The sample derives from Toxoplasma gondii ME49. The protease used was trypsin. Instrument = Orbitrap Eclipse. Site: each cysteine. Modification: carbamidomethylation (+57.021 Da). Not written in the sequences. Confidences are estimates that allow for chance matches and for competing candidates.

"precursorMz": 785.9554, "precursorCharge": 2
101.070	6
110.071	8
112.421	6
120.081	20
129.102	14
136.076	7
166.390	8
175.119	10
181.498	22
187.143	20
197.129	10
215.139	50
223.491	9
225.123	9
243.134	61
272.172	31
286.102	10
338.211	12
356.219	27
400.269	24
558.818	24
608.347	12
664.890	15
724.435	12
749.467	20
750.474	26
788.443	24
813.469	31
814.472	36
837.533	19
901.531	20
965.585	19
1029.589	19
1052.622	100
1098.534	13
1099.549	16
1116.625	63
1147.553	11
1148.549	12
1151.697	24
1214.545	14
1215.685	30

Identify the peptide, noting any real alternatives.
ELLVSQIM(+15.99)QIKPR
Confidence: very high

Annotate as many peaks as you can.
1052.622 y9-CH4SO+, 1116.625 y9+, 243.134 b2+, 215.139 a2+, 272.172 y2+, 1215.685 y10+, 356.219 b3+, 788.443 y6+, 1151.697 y10-CH4SO+, 400.269 y3+, 558.818 y9++, 901.531 y7+, 965.585 y8-CH4SO+, 1029.589 y8+, 837.533 y7-CH4SO+, 664.890 y11++, 338.211 b3-H2O+, 608.347 y10++, 175.119 y1+, 225.123 b2-H2O+, 101.070 immonium Q

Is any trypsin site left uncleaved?
None.

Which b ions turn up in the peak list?
b2 and b3.